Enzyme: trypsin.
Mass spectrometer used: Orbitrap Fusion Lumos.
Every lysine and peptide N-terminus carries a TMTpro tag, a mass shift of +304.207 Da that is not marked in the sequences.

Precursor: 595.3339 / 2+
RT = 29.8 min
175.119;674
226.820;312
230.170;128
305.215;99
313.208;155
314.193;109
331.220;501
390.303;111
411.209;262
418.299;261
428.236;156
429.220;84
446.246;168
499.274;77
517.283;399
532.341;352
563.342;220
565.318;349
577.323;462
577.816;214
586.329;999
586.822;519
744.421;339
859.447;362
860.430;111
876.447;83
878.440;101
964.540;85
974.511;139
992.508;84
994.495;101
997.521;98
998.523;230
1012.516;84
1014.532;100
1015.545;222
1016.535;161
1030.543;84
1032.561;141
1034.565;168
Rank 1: LNPDDRR
Confidence: 0.95
Mods: only the fixed ones
Molecular formula: C43[13C]7H85N15[15N]2O16
Precursor mass error: -0.3 ppm
Observed mass: 1188.653 Da
Interpreted peaks: 175.119 = y(1) | 331.220 = y(2) | 446.246 = y(3) | 418.299 = b(1) | 532.341 = b(2) | 744.421 = b(4) | 859.447 = b(5) | 1015.545 = b(6) | 313.208 = y(2)-H2O | 314.193 = y(2)-NH3 | 428.236 = y(3)-H2O | 429.220 = y(3)-NH3 | 998.523 = b(6)-NH3 | 499.274 = b(6)-H2O^2+ | 390.303 = a(1) | 586.329 = p-H2O^2+ | 586.822 = p-NH3^2+ | 305.215 = cleaved tag